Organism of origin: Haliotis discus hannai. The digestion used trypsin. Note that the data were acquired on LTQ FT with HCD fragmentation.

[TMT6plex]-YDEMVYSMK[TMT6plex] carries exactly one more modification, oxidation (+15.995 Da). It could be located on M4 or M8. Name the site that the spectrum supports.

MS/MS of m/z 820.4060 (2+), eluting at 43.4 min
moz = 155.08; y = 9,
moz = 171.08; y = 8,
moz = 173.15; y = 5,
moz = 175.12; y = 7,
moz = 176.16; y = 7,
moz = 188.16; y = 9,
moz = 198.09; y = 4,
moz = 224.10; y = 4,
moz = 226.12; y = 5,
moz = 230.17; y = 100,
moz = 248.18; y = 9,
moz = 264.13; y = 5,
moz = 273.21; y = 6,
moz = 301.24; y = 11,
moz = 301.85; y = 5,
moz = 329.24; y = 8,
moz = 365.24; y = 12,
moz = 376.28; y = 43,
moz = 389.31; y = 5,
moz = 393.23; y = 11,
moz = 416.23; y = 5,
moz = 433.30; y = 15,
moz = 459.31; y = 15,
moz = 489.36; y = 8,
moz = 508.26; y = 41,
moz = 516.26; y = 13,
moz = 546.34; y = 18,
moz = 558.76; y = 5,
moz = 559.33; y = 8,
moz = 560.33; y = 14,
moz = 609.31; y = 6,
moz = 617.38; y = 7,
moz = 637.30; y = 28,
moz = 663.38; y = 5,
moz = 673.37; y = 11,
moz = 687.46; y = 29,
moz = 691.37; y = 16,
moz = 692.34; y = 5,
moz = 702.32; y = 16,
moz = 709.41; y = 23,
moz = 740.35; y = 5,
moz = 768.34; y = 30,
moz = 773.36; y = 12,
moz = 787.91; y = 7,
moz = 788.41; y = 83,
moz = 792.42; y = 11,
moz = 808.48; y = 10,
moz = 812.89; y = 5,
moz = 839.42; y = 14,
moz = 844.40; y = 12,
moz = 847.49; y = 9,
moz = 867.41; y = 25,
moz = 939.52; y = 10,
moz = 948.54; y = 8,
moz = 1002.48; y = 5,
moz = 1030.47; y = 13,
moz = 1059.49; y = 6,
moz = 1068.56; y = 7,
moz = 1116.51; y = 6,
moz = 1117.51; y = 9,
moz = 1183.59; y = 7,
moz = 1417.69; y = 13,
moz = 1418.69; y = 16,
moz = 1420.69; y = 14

The modification is assigned to M8: [TMT6plex]-YDEMVYSM[Oxidation]K[TMT6plex]. Ion(s) b4+ at 768.34, b5+ at 867.41 and b6+ at 1030.47: match for M8, no match for M4.

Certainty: 90%
Ion assignments: 376.28 [y1+] | 393.23 [b1+] | 508.26 [b2+] | 637.30 [b3+] | 768.34 [b4+] | 867.41 [b5+] | 1030.47 [b6+] | 1117.51 [b7+] | 459.31 [y2-CH4SO+] | 546.34 [y3-CH4SO+] | 709.41 [y4-CH4SO+] | 808.48 [y5-CH4SO+] | 939.52 [y6-CH4SO+] | 1068.56 [y7-CH4SO+] | 1183.59 [y8-CH4SO+] | 365.24 [a1+] | 609.31 [a3+] | 740.35 [a4+] | 839.42 [a5+] | 1002.48 [a6+] | 788.41 [prec-CH4SO++] | 230.17 [whole tag]